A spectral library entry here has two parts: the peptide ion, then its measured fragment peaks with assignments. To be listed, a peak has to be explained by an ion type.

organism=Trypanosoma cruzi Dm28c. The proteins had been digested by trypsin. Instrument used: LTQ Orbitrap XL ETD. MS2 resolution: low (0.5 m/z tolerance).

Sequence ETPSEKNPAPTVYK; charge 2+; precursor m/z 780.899
310.13: 126 [y2 or b3-H2O]
409.19: 74 [y3]
442.25: 98 [b8(2+)]
589.32: 95 [y5-H2O]
607.33: 426 [y5]
666.01: 999 [y12(2+)]
678.29: 88 [y6]
716.49: 296 [y13(2+)]
775.57: 63 [y7]
889.44: 448 [y8]
890.42: 200 [y8 13C]
936.31: 67 [b9-H2O]
954.43: 77 [b9]
1017.62: 144 [y9]
1018.65: 117 [y9 13C]
Estimated confidence: 99%

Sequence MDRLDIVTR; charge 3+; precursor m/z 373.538
175.07: 106 [y1]
258.97: 238 [b4(2+) or y2-NH3]
276.11: 239 [y2]
488.26: 155 [y4]
494.34: 999 [y8(2+)]
631.18: 145 [b5]
632.22: 45 [b5 13C]
744.30: 70 [b6]
Estimated confidence: 99%

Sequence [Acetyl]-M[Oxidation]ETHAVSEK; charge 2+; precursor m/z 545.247
189.96: 422 [b1]
335.87: 181 [y6(2+)]
363.19: 946 [y3]
364.20: 243 [y3 13C]
386.29: 327 [y7(2+)]
450.88: 244 [y8(2+)]
462.24: 431 [y4]
463.41: 134 [y4 13C]
557.22: 251 [b4]
628.27: 408 [b5]
629.31: 89 [b5 13C]
670.38: 999 [y6]
671.40: 194 [y6 13C]
727.32: 924 [b6]
728.36: 174 [b6 13C]
771.41: 669 [y7]
772.44: 186 [y7 13C]
900.48: 823 [y8]
901.46: 360 [y8 13C]
925.40: 220 [b8-H2O]
926.41: 88 [b8-H2O 13C]
943.41: 331 [b8]
944.44: 110 [b8 13C]
Estimated confidence: 99%